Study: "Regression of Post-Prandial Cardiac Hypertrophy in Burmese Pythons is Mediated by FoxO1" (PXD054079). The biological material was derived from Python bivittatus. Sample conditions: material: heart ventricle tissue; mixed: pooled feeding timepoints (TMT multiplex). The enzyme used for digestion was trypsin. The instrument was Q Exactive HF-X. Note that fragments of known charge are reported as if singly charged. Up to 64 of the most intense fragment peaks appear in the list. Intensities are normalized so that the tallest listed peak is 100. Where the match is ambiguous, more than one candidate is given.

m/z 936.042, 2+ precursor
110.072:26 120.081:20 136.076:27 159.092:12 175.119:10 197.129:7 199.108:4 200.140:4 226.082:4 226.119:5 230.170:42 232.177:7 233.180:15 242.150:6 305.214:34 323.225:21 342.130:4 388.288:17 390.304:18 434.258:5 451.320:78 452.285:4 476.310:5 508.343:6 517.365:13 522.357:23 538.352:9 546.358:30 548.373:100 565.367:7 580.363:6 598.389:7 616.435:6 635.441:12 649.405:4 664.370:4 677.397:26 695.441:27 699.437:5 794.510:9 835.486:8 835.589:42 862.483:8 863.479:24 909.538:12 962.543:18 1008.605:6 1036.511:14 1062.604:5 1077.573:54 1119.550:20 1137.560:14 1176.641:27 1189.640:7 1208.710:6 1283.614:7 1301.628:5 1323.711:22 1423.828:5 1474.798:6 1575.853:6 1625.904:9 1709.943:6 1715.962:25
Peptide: [+304.2071]-LQMWVDVFPK[+304.2071] [confident, 99%]
Mods: a TMTpro tag on the N-terminus and a TMTpro tag on K10 | Chemical formula: C77[13C]14H141N15[15N]4O20S | Calculated mass: 1870.0672 Da | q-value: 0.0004 | From protein: Myoferlin isoform X1 (MYOF, A0A9F2WFG4) | Taxon: Python bivittatus | Order not fixed by the main ion series: L1-Q2
Annotation:
y(2)+: 548.37
y(1)+: 451.32
b(6)+: 1077.57
intact tag: 305.21
b(2)+: 546.36
b(7)+: 1176.64
y(3)+: 695.44
b(3)+: 677.40
b(4)+: 863.48
b(8)+: 1323.71
imm(F): 120.08
a(1)+: 390.30
b(5)+: 962.54
imm(W): 159.09
y(5)+: 909.54
y(4)+: 794.51
a(4)+: 835.49
y(6)+: 1008.61
a(3)+: 649.41